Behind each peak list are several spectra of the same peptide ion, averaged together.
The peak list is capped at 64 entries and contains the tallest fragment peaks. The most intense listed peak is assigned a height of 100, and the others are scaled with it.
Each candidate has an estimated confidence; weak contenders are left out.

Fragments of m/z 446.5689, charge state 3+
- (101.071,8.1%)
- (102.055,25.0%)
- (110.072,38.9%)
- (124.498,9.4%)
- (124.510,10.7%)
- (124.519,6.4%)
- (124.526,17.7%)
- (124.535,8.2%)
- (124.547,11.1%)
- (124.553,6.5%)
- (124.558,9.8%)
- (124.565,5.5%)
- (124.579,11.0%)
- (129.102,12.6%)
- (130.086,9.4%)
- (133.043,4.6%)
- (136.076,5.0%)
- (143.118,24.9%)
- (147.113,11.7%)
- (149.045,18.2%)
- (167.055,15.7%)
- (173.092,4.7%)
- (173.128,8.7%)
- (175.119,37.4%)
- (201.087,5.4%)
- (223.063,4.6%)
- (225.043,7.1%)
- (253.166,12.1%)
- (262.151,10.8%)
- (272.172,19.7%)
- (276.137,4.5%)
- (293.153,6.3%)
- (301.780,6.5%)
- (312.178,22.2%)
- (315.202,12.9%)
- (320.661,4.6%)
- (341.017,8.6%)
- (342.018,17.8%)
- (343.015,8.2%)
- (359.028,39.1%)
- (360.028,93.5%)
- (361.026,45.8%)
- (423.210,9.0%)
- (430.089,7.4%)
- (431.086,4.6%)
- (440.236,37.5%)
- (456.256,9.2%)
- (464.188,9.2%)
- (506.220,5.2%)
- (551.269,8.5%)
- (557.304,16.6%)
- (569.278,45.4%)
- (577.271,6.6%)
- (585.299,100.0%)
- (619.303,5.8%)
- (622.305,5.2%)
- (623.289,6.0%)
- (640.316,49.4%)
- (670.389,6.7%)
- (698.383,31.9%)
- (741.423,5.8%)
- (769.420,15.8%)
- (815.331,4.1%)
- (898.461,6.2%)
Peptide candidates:
1. LRE(+57.02)EIAEQHR (confidence 0.80)
2. LREE(+57.02)IAEQHR (confidence 0.15)
3. (+57.02)-LREEIAEQHR (confidence 0.05)
The fragments leave the site open.
Protein match: Formate acetyltransferase 1 (pflB, P09373)
Matched peaks under the best match: 101.071 Imm-Q | 102.055 Imm-E | 110.072 Imm-H | 173.092 int AE-CO | 175.119 y1 | 201.087 int AE | 253.166 b2-NH3 | 276.137 y4-H2O++ | 293.153 b4++ | 312.178 y2 | 320.661 y5++ | 423.210 y3-NH3 | 440.236 y3 | 456.256 b3 | 551.269 y4-H2O | 557.304 a4 | 569.278 y4 | 585.299 b4 | 622.305 y5-H2O | 623.289 y5-NH3 | 640.316 y5 | 670.389 a5 | 698.383 b5 | 741.423 a6 | 769.420 b6 | 898.461 b7

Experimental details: Source species: Escherichia coli. Which fragmentation method? HCD.